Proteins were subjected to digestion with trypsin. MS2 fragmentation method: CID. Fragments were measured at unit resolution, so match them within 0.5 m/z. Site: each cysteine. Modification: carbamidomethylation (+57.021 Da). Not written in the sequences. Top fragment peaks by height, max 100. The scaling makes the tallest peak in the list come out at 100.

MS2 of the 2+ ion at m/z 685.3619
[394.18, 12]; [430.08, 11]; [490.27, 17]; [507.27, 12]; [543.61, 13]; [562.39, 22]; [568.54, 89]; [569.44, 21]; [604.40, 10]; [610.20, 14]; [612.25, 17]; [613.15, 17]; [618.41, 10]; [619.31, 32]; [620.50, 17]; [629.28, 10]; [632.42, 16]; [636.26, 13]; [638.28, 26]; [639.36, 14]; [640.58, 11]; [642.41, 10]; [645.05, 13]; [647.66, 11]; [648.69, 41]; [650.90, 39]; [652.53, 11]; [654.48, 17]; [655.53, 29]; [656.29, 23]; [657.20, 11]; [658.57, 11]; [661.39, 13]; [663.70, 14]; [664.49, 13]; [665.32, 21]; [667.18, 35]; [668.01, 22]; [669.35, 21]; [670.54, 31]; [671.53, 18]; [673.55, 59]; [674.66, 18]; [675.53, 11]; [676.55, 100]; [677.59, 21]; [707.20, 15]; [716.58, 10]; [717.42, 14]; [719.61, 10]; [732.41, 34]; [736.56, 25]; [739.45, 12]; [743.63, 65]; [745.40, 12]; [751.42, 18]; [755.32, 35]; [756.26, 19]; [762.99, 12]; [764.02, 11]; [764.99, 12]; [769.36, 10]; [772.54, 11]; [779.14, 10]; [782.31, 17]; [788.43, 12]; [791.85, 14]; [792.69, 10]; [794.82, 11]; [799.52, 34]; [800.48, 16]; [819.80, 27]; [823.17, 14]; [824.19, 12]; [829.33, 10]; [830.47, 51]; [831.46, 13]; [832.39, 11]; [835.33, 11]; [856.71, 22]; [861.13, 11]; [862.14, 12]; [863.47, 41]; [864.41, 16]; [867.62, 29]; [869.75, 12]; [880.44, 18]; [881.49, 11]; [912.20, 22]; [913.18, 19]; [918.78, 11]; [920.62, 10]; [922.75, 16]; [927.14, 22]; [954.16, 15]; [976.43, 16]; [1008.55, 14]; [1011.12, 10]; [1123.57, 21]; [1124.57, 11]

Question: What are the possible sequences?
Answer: FVFLMIEQNTK (0.99)

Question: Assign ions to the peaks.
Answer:
| m/z | ion |
|---|---|
| 490.27 | y4 |
| 619.31 | y5 |
| 732.41 | y6 |
| 863.47 | y7 |
| 976.43 | y8 |
| 1123.57 | y9 |
| 394.18 | b3 |
| 507.27 | b4 |
| 638.28 | b5 |
| 751.42 | b6 |
| 880.44 | b7 |
| 1008.55 | b8 |
| 676.55 | prec-H2O++ |
| 620.50 | y5 M+1 |
| 639.36 | b5 M+1 |
| 864.41 | y7 M+1 |
| 881.49 | b7 M+1 |
| 1124.57 | y9 M+1 |

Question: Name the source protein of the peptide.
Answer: Alpha-1-antitrypsin (SERPINA1, P01009), residues 394 to 404.

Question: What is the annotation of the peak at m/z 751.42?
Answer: What appears at m/z 751.42 is b6, namely the first 6 residues (FVFLMI), charge 1+.

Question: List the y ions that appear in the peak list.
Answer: y4, y5, y6, y7, y8 and y9.